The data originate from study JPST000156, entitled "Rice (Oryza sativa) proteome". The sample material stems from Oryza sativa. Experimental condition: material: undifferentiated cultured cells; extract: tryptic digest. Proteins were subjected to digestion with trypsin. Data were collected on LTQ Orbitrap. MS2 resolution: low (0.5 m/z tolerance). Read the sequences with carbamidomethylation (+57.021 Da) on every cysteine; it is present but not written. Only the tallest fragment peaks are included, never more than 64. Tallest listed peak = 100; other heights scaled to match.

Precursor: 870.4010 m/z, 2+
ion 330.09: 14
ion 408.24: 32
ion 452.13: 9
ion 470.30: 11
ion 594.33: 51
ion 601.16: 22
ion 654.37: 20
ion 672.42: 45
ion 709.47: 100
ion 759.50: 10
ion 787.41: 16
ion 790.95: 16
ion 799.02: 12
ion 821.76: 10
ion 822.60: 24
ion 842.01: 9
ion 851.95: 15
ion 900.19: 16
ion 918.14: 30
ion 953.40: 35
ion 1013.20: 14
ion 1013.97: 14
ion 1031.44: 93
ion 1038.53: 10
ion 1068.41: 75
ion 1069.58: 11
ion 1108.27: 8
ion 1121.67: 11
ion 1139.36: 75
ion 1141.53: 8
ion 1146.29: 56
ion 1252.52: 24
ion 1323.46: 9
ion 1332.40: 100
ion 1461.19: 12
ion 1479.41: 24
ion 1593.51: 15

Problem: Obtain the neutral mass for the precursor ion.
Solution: 1738.787 Da, the result of (m/z minus 1.00728) times 2.

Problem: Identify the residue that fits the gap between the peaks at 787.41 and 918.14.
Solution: With a residue mass of 131.04, methionine (M) matches the gap of 130.73.

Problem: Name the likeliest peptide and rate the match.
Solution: {"SAEEALADMIDWFNK": 0.99}

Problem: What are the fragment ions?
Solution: {"y3": 408.24, "b5-H2O": 470.30, "y4": 594.33, "b6": 601.16, "b7-H2O": 654.37, "b7": 672.42, "y5": 709.47, "b8": 787.41, "y6": 822.60, "b9-H2O": 900.19, "b9": 918.14, "y7": 953.40, "b10-H2O": 1013.20, "b10": 1031.44, "y8": 1068.41, "y8 isotope": 1069.58, "y9": 1139.36, "b11": 1146.29, "y10": 1252.52, "y11": 1323.46, "b12": 1332.40, "b13": 1479.41, "b14": 1593.51}

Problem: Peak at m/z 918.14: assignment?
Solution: m/z 918.14 = b9; the first 9 residues (SAEEALADM), charge 1+.

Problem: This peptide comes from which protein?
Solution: Os05g0399100 protein (Os05g0399100, Q0DID5), residues 267 to 281; the same sequence is also encoded elsewhere (other genes: 1).